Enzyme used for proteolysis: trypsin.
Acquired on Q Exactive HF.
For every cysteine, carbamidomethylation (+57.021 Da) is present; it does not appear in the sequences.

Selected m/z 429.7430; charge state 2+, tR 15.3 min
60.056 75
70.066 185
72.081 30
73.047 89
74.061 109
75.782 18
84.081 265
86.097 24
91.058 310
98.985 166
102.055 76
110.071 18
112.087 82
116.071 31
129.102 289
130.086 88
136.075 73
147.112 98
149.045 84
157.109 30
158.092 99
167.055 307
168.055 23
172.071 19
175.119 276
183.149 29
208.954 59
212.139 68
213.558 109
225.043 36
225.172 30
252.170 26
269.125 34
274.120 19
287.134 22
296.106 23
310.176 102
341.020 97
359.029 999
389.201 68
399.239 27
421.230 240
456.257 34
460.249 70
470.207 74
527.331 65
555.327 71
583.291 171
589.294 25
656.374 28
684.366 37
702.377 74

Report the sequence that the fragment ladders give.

The precursor m/z of 429.7430 at charge 2+ translates to a neutral mass of 857.471 Da.

For the y series, read from the C-terminus and start from water plus a proton (19.018):
y1 175.119: +156.101 = R
y? 460.249: +285.130 = a gap that could be E + R, or V + W
y? 589.294: +129.045 = E
y? 702.377: +113.083 = L/I
Whole peptide (MH+) minus the last y ion: 156.10 = R

Start at 1.007 (a proton) and follow the b series from the N-terminus:
b? 399.239: +398.232 = a gap that this step does not resolve
b? 456.257: +57.018 = G
b? 555.327: +99.070 = V
b? 684.366: +129.039 = E
What remains between the final b ion and the whole peptide (MH+, less water)? 156.10 = R

Calculated mass 857.472 Da; matched peptide RLEGVER. The steps do not tell L from I, so the letters chosen there are not shown by the ladders.

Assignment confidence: high, 99%
Explained peaks: 175.119 = y1 | 421.230 = prec-NH3++ | 158.092 = y1-NH3 | 112.087 = imm R-NH3 | 102.055 = imm E | 702.377 = y6 | 555.327 = b5 | 460.249 = y4 | 527.331 = a5 | 684.366 = b6 | 456.257 = b4 | 72.081 = imm V | 157.109 = y1-H2O | 656.374 = a6 | 399.239 = b3 | 589.294 = y5 | 86.097 = imm L/I | 287.134 = y2-NH3